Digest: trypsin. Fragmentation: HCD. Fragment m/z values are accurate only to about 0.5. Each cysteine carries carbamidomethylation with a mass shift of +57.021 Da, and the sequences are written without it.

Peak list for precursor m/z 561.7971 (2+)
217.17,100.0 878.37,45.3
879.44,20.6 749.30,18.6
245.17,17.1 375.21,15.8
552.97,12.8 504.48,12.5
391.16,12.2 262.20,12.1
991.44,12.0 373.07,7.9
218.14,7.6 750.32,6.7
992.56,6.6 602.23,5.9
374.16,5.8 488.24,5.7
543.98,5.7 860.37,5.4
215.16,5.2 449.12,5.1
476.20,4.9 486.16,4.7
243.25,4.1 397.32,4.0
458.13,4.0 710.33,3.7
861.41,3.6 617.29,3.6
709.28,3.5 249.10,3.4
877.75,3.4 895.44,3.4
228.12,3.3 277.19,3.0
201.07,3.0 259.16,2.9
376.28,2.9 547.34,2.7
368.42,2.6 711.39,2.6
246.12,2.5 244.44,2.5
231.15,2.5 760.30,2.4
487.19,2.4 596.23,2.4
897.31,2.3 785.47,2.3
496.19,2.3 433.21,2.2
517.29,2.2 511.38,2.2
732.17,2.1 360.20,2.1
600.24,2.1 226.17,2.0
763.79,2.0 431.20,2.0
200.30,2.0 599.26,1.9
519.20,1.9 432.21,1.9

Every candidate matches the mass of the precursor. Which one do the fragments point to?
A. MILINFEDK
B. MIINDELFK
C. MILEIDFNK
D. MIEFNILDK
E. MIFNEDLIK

The answer is D. Matching the b and y ions to the spectrum gives 8 for A, 4 for B, 7 for C, 12 for D and 9 for E.

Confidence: 99%
Peak annotations:
* 217.17 = a(2)
* 245.17 = b(2)
* 262.20 = y(2)
* 375.21 = y(3)
* 376.28 = y(3)+i
* 488.24 = y(4)
* 552.97 = p-H2O^2
* 602.23 = y(5)
* 617.29 = b(5)-H2O
* 749.30 = y(6)
* 750.32 = y(6)+i
* 860.37 = y(7)-H2O
* 878.37 = y(7)
* 879.44 = y(7)+i
* 991.44 = y(8)
* 992.56 = y(8)+i